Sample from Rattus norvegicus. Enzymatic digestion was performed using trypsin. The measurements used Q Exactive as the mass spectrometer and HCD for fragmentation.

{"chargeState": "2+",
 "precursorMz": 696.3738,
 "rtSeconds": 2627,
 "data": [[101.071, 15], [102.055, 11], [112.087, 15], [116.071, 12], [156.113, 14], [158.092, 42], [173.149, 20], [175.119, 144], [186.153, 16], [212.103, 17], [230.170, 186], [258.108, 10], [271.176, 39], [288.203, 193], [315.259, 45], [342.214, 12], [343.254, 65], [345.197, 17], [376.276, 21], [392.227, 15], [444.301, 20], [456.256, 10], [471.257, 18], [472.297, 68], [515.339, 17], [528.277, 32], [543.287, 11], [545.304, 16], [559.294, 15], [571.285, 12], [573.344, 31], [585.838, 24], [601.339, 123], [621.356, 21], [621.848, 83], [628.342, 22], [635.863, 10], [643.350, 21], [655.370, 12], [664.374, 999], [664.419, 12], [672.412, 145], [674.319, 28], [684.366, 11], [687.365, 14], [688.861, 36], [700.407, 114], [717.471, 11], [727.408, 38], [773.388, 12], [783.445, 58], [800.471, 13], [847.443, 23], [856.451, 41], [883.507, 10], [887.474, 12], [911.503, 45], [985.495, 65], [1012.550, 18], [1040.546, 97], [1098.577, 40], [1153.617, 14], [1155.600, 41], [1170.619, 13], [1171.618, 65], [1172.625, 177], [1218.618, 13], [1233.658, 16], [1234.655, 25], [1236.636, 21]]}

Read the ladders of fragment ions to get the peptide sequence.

Neutral precursor mass: 1390.733 Da, from m/z 696.3738 at charge 2+.

y-ion ladder, read starting at the C-terminus, from H2O plus a proton (19.018):
y1 175.119: +156.101 = R
y2 288.203: +113.084 = L/I
y4 545.304: +257.101 = a gap that fits A + W, or C(+57.02) + P, or E + Q (order open)
The whole peptide (MH+) lies 846.44 above the last y ion, matching a gap that this step does not resolve

For the b series, read from the N-terminus and start from a proton (1.007):
b1 343.254: +342.247 = L/I with the terminal +229.16
b2 472.297: +129.043 = E
b3 601.339: +129.042 = E
b4 700.407: +99.068 = V
b5 847.443: +147.036 = M(+15.99)

These steps get as far as (+229.16)-LEEVM(+15.99){257.101}LR, leaving the gaps open. L stands for leucine or isoleucine, which have the same mass.

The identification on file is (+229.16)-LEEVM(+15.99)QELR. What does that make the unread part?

- QE: calculated 257.101, observed 257.101
Whole peptide: calculated 1390.733 Da, measured 1390.733.

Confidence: 99%
Fragment ions: parent-CH4SO++ at 664.374, y2 at 288.203, tag ion at 230.170, a4 at 672.412, y1 at 175.119, b3 at 601.339, b4 at 700.407, b7-CH4SO at 1040.546, b2 at 472.297, y8-CH4SO at 985.495, b1 at 343.254, b5-CH4SO at 783.445, a1 at 315.259, b6-CH4SO at 911.503, y1-NH3 at 158.092, y7-CH4SO at 856.451, y2-NH3 at 271.176, y6-CH4SO at 727.408, y4-NH3 at 528.277, a3 at 573.344, b5 at 847.443, y5-CH4SO at 628.342, a2 at 444.301, y4 at 545.304, imm(R-NH3) at 112.087, imm(Q) at 101.071, parent-H2O++ at 687.365, imm(E) at 102.055